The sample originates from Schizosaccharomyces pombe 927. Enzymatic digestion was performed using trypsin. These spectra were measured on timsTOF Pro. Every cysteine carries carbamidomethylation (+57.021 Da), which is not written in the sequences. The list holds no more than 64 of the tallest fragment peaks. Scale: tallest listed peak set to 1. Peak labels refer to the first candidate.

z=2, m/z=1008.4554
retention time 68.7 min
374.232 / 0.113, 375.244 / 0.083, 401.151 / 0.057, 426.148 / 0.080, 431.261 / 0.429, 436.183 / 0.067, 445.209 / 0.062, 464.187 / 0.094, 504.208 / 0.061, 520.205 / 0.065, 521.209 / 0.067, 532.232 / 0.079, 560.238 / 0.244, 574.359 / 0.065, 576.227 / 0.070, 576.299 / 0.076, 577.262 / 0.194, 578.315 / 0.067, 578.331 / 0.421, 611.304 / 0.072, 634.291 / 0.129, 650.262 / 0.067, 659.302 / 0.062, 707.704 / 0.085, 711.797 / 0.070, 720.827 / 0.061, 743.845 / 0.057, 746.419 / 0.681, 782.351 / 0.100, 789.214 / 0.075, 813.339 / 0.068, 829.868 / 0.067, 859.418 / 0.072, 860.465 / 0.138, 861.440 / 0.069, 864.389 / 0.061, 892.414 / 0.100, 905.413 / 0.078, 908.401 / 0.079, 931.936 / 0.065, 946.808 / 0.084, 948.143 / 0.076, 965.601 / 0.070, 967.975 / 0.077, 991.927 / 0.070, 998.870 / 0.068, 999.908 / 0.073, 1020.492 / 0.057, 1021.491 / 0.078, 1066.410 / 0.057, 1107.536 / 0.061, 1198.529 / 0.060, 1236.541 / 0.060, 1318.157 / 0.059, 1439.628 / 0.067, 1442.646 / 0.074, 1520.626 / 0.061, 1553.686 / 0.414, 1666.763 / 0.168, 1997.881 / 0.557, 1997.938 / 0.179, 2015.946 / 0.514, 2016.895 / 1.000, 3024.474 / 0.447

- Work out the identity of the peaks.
    374.232 y_4
  431.261 y_5 +G
  578.331 y_6 +F
  746.419 y_8 +PA
  860.465 y_9 +N
  1020.492 y_10 +C
  1107.536 y_11 +S
  1439.628 y_14 +GQM(ox)
  1666.763 y_16 +NI
  464.187 b_4
  577.262 b_5 +I
  634.291 b_6 +G
  1236.541 y_12-H2O
  711.797 y_14-NH3²⁺
  560.238 b_5-NH3
  436.183 a_4

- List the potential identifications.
  SFDNIGQM(ox)SCNPAFGGIGK, near certain